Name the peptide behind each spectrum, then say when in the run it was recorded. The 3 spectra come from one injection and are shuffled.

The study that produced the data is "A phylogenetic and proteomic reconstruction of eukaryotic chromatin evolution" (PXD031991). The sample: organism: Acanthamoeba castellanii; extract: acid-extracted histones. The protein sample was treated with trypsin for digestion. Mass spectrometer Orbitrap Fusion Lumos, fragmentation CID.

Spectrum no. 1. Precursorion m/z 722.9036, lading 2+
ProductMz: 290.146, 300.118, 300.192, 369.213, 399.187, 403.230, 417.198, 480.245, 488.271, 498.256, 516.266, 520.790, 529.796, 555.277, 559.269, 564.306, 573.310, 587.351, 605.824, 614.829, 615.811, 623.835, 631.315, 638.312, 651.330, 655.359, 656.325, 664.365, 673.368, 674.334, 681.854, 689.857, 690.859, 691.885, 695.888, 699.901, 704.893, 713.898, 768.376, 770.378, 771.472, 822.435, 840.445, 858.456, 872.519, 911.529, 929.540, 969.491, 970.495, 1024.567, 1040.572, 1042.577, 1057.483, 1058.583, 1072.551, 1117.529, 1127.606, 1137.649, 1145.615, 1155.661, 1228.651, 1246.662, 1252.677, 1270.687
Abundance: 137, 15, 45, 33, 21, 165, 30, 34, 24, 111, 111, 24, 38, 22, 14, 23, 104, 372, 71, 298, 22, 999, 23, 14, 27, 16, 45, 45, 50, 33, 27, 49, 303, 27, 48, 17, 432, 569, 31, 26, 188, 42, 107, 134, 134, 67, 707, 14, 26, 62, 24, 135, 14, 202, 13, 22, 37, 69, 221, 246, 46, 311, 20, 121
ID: VVTSEGTK(+56.03)K(+56.03)LDR [probable, 90%]
Peak labels: 290.146 = y2; 403.230 = y3; 587.351 = y4; 771.472 = y5; 872.519 = y6; 929.540 = y7; 1058.583 = y8; 529.796 = y8^2; 1145.615 = y9; 573.310 = y9^2; 1246.662 = y10; 623.835 = y10^2; 673.368 = y11^2; 300.192 = b3; 516.266 = b5; 674.334 = b7; 858.456 = b8; 1042.577 = b9; 1155.661 = b10; 1270.687 = b11; 911.529 = y7-H2O; 1040.572 = y8-H2O; 520.790 = y8-H2O^2; 1127.606 = y9-H2O; 564.306 = y9-H2O^2; 1228.651 = y10-H2O; 614.829 = y10-H2O^2; 664.365 = y11-H2O^2; 369.213 = b4-H2O; 498.256 = b5-H2O; 555.277 = b6-H2O; 656.325 = b7-H2O; 840.445 = b8-H2O; 1024.567 = b9-H2O; 1137.649 = b10-H2O; 1252.677 = b11-H2O; 488.271 = a5; 713.898 = precursor-H2O^2; 417.198 = int VTSE
Recorded at 34.1 min

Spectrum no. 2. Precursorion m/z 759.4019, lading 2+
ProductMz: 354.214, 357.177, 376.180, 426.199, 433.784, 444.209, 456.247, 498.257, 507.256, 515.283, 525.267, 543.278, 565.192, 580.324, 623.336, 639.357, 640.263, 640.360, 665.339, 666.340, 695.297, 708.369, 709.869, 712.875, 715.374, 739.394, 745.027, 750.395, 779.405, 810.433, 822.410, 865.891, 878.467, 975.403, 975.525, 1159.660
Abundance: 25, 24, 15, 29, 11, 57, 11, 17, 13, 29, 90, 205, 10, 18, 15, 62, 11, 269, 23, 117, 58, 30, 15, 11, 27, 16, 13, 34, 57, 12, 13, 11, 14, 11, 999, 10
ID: VSDGK(+56.03)PVANAFASAK [probable, 90%]
Peak labels: 708.369 = y7; 779.405 = y8; 878.467 = y9; 975.525 = y10; 1159.660 = y11; 580.324 = y11^2; 666.340 = y13^2; 709.869 = y14^2; 543.278 = b5; 739.394 = b7; 810.433 = b8; 498.257 = b10^2; 525.267 = b5-H2O; 515.283 = a5; 750.395 = precursor-H2O^2; 357.177 = int DGK(+56.03); 444.209 = int SDGK(+56.03)
Recorded at 41.3 min

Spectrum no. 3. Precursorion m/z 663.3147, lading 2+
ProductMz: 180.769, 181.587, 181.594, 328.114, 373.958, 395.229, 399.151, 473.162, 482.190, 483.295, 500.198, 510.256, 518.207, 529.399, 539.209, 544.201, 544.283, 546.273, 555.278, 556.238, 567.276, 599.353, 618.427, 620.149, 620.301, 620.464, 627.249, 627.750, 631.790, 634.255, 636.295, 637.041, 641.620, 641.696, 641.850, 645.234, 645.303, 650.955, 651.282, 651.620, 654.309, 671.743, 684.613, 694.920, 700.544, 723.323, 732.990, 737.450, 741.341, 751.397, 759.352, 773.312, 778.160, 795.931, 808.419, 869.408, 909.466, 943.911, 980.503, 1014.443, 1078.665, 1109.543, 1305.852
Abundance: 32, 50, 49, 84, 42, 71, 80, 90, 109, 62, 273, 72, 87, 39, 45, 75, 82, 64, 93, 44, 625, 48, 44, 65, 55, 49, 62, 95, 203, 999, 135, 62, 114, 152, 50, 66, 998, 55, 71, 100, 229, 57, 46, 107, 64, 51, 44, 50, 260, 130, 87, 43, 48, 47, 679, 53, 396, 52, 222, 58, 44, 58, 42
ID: ESEATGK(+56.03)GDTFK [probable, 90%]
Peak labels: 395.229 = y3; 510.256 = y4; 567.276 = y5; 751.397 = y6; 808.419 = y7; 909.466 = y8; 980.503 = y9; 1109.543 = y10; 555.278 = y10^2; 518.207 = b5; 759.352 = b7; 546.273 = y10-H2O^2; 328.114 = b3-H2O; 399.151 = b4-H2O; 500.198 = b5-H2O; 741.341 = b7-H2O; 1014.443 = b10-H2O; 654.309 = precursor-H2O^2
Recorded at 26.3 min